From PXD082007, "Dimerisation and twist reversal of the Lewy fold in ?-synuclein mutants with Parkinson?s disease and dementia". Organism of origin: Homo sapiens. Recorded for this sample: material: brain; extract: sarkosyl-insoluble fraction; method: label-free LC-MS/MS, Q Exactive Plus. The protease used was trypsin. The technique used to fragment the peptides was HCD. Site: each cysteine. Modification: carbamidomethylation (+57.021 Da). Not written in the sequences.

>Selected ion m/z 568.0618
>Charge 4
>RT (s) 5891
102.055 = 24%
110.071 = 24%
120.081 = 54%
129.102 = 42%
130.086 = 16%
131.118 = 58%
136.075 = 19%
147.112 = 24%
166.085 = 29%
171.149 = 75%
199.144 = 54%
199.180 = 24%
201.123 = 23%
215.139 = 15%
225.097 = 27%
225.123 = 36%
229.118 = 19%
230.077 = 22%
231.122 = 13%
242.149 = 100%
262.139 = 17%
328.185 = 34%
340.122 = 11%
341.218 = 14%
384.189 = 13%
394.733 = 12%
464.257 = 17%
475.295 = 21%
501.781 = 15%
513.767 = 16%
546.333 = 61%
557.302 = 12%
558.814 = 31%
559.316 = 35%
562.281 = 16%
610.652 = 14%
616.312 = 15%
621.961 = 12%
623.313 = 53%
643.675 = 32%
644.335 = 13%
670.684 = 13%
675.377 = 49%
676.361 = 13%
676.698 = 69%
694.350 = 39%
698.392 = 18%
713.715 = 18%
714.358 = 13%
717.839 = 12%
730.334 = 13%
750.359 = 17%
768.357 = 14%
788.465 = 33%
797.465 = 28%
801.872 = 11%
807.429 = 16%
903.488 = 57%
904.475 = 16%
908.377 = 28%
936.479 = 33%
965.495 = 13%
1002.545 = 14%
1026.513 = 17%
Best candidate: LQVVGRAGTGVDNVDLEAATRK (secure)
Elemental formula: C95H165N31O33 | Monoisotopic mass: 2268.2186 Da | Precursor error: -0.2 ppm | Share of listed intensity explained: 39% | Backbone bonds with an ion: 11 of 21 | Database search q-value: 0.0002 | Protein's organism: Homo sapiens | Observed mass: 2268.218 Da
Peak assignments:
ion	m/z
y1	147.11
y4	475.30
y5	546.33
y6	675.38
y7	788.47
y7^2+	394.73
y8	903.49
y9^2+	501.78
y11^2+	616.31
y18^3+	610.65
y19^3+	643.68
y20^3+	676.70
b2	242.15
b3	341.22
y1-H2O	129.10
y1-NH3	130.09
b2-NH3	225.12
int(VDL)	328.19
imm(E)	102.06